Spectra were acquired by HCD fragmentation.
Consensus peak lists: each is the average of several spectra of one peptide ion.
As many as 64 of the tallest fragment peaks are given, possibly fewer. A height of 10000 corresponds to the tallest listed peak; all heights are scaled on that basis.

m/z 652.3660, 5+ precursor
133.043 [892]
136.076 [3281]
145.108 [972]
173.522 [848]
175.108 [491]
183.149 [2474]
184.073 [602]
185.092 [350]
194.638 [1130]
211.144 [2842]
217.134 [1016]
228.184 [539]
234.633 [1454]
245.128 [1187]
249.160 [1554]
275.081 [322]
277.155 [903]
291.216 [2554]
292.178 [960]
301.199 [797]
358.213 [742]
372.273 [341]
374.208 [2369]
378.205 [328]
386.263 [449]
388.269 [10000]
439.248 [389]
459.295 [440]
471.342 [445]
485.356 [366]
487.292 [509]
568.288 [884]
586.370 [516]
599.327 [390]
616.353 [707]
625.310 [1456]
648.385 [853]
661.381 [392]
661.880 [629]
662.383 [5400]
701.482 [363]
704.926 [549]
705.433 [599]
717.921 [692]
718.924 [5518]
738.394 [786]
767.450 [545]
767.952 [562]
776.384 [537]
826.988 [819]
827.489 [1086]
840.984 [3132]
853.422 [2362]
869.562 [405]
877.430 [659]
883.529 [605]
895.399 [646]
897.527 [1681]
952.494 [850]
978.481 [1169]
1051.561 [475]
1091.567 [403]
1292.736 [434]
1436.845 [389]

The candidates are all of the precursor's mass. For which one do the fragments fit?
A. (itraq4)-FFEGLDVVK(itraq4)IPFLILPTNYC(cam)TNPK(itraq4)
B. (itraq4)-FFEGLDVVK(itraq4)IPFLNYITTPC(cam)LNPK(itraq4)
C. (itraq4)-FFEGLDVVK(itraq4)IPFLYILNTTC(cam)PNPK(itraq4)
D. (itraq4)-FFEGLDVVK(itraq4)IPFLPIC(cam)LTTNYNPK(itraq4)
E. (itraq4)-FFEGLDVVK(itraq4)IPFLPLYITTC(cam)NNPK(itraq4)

Option E, (itraq4)-FFEGLDVVK(itraq4)IPFLPLYITTC(cam)NNPK(itraq4).

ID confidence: very high, 99%
Assigned peaks: 133.043 C(cam) immonium, 136.076 Y immonium, 145.108 whole tag, 183.149 internal IP-28, 194.638 y2^2+, 211.144 internal IP, 217.134 internal PF-28, 245.128 internal PF, 249.160 internal LY-28, 275.081 internal C(cam)N, 277.155 internal LY, 291.216 y1, 292.178 b1, 358.213 internal IPF, 372.273 internal VK(itraq4), 374.208 internal PLY, 378.205 internal YIT, 388.269 y2, 439.248 b2, 471.342 internal VVK(itraq4), 485.356 internal VK(itraq4)I, 487.292 internal LPLY, 568.288 b3, 586.370 internal DVVK(itraq4), 599.327 y4-17, 616.353 y4, 625.310 b4, 662.383 b9^2+, 718.924 b10^2+, 738.394 b5, 767.450 b11^2+, 767.952 b11^2+ isotope, 776.384 y5, 840.984 b12^2+, 853.422 b6, 877.430 y6, 897.527 b13^2+, 952.494 b7, 978.481 y7, 1051.561 b8, 1091.567 y8, 1436.845 b10